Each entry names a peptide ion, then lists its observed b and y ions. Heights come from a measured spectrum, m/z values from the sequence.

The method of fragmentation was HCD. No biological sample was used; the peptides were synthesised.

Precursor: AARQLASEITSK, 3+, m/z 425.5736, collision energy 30
143.0815 54 b2
147.1128 157 y1
214.1242 83 b4^2+
224.6419 13 y4^2+
234.1448 401 y2
270.6663 101 b5^2+
299.1826 171 b3
306.1848 37 b6^2+
332.6792 27 y6^2+
335.1925 626 y3
414.2221 8 b8^2+
427.2412 465 b4
448.2766 470 y4
540.3253 697 b5
566.8196 71 y10^2+
577.3192 203 y5
602.3383 93 y11^2+
611.3624 270 b6
664.3512 999 y6
698.3944 78 b7
735.3883 228 y7
827.4370 111 b8

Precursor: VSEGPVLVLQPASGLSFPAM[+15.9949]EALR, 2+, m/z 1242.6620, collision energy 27
175.1190 40 y1
288.2030 17 y2
359.2401 26 y3
373.1718 15 b4
470.2245 48 b5
488.2827 19 y4
569.2930 94 b6
635.3181 10 y5
682.3770 243 b7
706.3552 19 y6
731.8716 18 y14^2+
781.4454 237 b8
795.9009 11 y15^2+
803.4080 273 y7
894.5295 146 b9
950.4764 75 y8
1022.5881 268 b10
1037.5084 99 y9
1056.5797 33 y20^2+
1085.0905 24 y21^2+
1149.6117 12 y22^2+
1150.5925 24 y10
1190.6780 16 b12
1207.6140 76 y11
1294.6460 57 y12
1365.6831 34 y13
1462.7358 999 y14
1590.7944 210 y15
1681.9159 18 b17
1703.8785 225 y16
1802.9469 82 y17
1916.0310 30 y18

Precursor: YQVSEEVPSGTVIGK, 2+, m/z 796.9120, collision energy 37
147.1128 32 y1
204.1343 176 y2
292.1292 999 b2
317.2183 190 y3
379.7240 10 y8^2+
391.1976 103 b3
416.2867 96 y4
478.2296 15 b4
517.3344 36 y5
574.3559 67 y6
607.2722 6 b5
661.3879 40 y7
736.3148 15 b6
758.4407 626 y8
835.3832 6 b7
857.5091 86 y9
986.5517 33 y10
1115.5942 25 y11
1202.6263 72 y12
1301.6947 38 y13

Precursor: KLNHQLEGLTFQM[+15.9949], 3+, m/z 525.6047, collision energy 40
166.0532 999 y1
242.1863 16 b2
247.1477 38 b4^2+
294.1118 56 y2
311.1770 83 b5^2+
356.2292 24 b3
367.7190 93 b6^2+
432.2403 123 b7^2+
460.7511 269 b8^2+
493.2881 116 b4
517.2931 137 b9^2+
567.8170 61 b10^2+
621.3467 122 b5
734.4308 87 b6
863.4734 62 b7
920.4948 159 b8
1033.5789 81 b9
1134.6266 39 b10

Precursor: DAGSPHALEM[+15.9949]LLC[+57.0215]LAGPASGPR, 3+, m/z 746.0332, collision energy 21
175.1190 3 y1
187.0713 7 b2
244.0928 3 b3
272.1717 17 y2
292.6612 96 y6^2+
321.1719 18 y7^2+
329.1932 68 y3
331.1248 15 b4
356.6905 18 y8^2+
413.2325 55 y9^2+
416.2252 39 y4
487.2623 10 y5
493.2478 145 y10^2+
513.2215 115 b10^2+
549.7899 35 y11^2+
565.2365 3 b6
569.7635 296 b11^2+
584.3151 401 y6
606.3319 5 y12^2+
626.3055 276 b12^2+
636.2736 8 b7
641.3365 999 y7
679.8496 3 y13^2+
706.3209 387 b13^2+
712.3737 490 y8
744.3709 8 y14^2+
749.3577 40 b8
762.8629 267 b14^2+
798.3815 310 b15^2+
825.4577 159 y9
826.8922 126 b16^2+
875.4186 5 b17^2+
878.4003 7 b9
910.9371 6 b18^2+
953.4873 7 y18^2+
985.4884 218 y10
1025.4357 38 b10
1098.5724 14 y11
1138.5198 66 b11
1251.6038 85 b12
1411.6344 20 b13
1524.7185 3 b14
1595.7556 4 b15
1652.7771 11 b16

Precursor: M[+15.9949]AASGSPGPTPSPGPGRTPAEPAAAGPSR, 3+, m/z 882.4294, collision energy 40
175.1190 198 y1
219.0798 999 b2
244.1348 5 y5^2+
262.1510 12 y2
290.1169 483 b3
359.2037 62 y3
363.6983 25 y8^2+
377.1489 63 b4
416.2252 156 y4
434.1704 25 b5
487.2623 94 y5
512.2645 7 y11^2+
521.2025 28 b6
558.2994 74 y6
629.3365 32 y7
640.8389 11 y13^2+
669.3497 8 y14^2+
717.8760 54 y15^2+
726.3893 631 y8
746.3868 44 y16^2+
794.9131 307 y17^2+
838.4291 79 y18^2+
855.4319 41 y9
886.9556 416 y19^2+
926.4690 20 y10
937.4794 37 y20^2+
986.0058 119 y21^2+
1014.5165 155 y22^2+
1023.5218 217 y11
1063.0428 500 y23^2+
1106.5588 69 y24^2+
1124.5695 74 y12
1135.0696 102 y25^2+
1178.5857 133 y26^2+
1214.1042 55 y27^2+
1249.6228 13 y28^2+

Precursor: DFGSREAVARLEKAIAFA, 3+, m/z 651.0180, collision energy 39
237.1234 865 y2
263.1026 95 b2
308.1605 26 y3
320.1241 32 b3
545.2755 209 b10^2+
601.8174 37 b11^2+
666.3387 386 b12^2+
692.2998 37 b6
694.8984 106 y13^2+
730.3862 747 b13^2+
763.3369 57 b7
765.9048 999 b14^2+
822.4468 428 b15^2+
844.9758 124 y16^2+
857.9654 397 b16^2+
862.4053 61 b8

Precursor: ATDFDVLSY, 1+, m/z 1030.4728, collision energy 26
173.0921 18 b2
182.0812 8 y1
269.1132 58 y2
288.1190 77 b3
382.1973 38 y3
435.1874 68 b4
481.2657 36 y4
550.2144 535 b5
596.2926 16 y5
649.2828 999 b6
743.3610 14 y6
762.3668 538 b7
849.3989 252 b8
858.3880 6 y7

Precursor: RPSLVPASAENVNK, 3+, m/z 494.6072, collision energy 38
131.0815 73 y2^2+
147.1128 255 y1
254.1611 45 b2
261.1557 308 y2
325.7029 18 b6^2+
341.1932 160 b3
360.2242 97 y3
454.2773 936 b4
465.2380 54 y9^2+
474.2671 133 y4
553.3456 999 b5
603.3097 93 y5
674.3468 84 y6
761.3788 199 y7
808.4676 34 b8
832.4159 133 y8
879.5047 9 b9
929.4687 69 y9

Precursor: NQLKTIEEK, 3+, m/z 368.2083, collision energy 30
147.1128 763 y1
203.1026 25 y3^2+
243.1088 244 b2
259.6447 66 y4^2+
276.1554 721 y2
310.1685 97 y5^2+
356.1928 97 b3
374.2160 422 y6^2+
405.1980 999 y3
430.7580 198 y7^2+
518.2820 470 y4
585.3355 34 b5
619.3297 954 y5
747.4247 254 y6

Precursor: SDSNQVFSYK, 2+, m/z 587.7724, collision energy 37
147.1128 571 y1
203.0663 784 b2
290.0983 95 b3
310.1761 585 y2
397.2082 858 y3
404.1412 110 b4
532.1998 68 b5
544.2766 999 y4
631.2682 12 b6
643.3450 437 y5
771.4036 158 y6
885.4465 117 y7
972.4785 171 y8
1087.5055 28 y9

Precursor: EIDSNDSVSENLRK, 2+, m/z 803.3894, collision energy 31
147.1128 66 y1
243.1339 168 b2
303.2139 147 y2
358.1609 81 b3
416.2980 79 y3
423.2456 9 y7^2+
445.1929 46 b4
466.7616 65 y8^2+
524.2751 35 y9^2+
530.3409 266 y4
559.2358 20 b5
581.2966 72 y10^2+
624.8126 394 y11^2+
659.3835 167 y5
682.3260 448 y12^2+
738.8681 116 y13^2+
746.4155 999 y6
761.2948 29 b7
845.4839 292 y7
860.3632 15 b8
932.5160 546 y8
1047.5430 349 y9
1161.5858 222 y10
1248.6179 214 y11
1303.5648 7 b12
1363.6448 371 y12
1459.6659 24 b13

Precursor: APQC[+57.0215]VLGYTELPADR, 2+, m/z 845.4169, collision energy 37
169.0972 164 b2
175.1190 583 y1
290.1459 33 y2
297.1557 152 b3
361.1830 28 y3
457.1864 172 b4
458.2358 541 y4
556.2548 106 b5
571.3198 376 y5
669.3389 28 b6
700.3624 109 y6
726.3604 10 b7
801.4101 271 y7
809.8983 7 y14^2+
964.4734 226 y8
1021.4949 999 y9
1134.5790 895 y10
1233.6473 342 y11
1393.6780 381 y12
1521.7366 122 y13